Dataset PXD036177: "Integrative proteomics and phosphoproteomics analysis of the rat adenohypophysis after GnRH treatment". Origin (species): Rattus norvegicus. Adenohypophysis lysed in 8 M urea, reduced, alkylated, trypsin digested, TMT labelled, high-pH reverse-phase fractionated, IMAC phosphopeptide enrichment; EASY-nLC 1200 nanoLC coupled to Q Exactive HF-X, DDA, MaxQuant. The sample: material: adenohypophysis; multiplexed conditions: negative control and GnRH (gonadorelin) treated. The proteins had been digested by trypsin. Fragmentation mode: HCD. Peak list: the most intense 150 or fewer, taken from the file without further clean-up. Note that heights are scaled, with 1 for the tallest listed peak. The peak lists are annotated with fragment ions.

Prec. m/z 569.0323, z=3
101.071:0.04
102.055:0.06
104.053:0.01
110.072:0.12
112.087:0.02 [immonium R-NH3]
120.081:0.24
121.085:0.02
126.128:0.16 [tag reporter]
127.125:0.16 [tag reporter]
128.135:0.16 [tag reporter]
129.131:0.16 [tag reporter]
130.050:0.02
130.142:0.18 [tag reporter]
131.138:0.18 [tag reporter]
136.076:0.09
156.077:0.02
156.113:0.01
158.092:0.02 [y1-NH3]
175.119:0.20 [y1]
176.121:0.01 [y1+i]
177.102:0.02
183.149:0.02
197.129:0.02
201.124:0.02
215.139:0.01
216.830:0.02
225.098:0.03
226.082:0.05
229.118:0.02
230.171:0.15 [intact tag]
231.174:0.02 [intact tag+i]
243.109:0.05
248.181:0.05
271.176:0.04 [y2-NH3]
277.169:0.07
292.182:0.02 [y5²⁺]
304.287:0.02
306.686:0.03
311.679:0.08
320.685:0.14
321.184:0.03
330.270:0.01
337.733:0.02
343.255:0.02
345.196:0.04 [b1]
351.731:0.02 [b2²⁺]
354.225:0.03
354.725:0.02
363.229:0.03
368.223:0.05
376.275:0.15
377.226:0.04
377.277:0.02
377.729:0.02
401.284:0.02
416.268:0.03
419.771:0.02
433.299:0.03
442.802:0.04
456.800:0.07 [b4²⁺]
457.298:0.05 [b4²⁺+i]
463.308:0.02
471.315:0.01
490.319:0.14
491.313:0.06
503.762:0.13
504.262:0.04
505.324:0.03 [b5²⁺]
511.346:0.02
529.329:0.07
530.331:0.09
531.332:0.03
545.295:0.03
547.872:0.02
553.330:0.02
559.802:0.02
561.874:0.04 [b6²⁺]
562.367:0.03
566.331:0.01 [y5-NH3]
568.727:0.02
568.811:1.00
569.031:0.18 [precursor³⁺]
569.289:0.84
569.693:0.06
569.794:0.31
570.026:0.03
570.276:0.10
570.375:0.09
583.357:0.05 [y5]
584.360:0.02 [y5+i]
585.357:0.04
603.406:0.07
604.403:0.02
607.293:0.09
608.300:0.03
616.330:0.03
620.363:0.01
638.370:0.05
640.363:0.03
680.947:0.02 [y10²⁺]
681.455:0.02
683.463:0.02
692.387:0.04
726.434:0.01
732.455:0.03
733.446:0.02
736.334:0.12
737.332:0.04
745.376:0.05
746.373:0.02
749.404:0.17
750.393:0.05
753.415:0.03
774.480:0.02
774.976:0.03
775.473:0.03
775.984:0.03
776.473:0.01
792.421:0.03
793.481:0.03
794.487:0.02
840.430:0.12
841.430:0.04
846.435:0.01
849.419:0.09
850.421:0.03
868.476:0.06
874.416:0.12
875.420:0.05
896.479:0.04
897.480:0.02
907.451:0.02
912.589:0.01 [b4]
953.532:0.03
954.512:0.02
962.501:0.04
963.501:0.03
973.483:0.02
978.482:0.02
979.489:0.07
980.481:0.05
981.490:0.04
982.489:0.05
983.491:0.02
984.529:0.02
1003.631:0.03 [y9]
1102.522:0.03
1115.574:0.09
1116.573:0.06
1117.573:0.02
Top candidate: [TMT6plex]-DK[TMT6plex]PLPIPPTLR
Certainty: very likely, 90%
PTMs: a TMT 6/10/11-plex tag on the N-terminus and a TMT 6/10/11-plex tag on K2
Molecular formula: C74[13C]8H139N17[15N]2O19
Calculated monoisotopic mass: 1704.0704 Da
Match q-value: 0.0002
Organism: Rattus norvegicus
Order not fixed by the main ion series: P3-L4, P7-L10
Probable second peptide in the scan: [TMT6plex]-WEAEEVELNK[TMT6plex] (3+), giving 376.275 y1 | 490.319 y2 | 545.295 b2 | 603.406 y3 | 616.330 b3 | 745.376 b4 | 874.416 b5 | 973.483 b6 | 1102.522 b7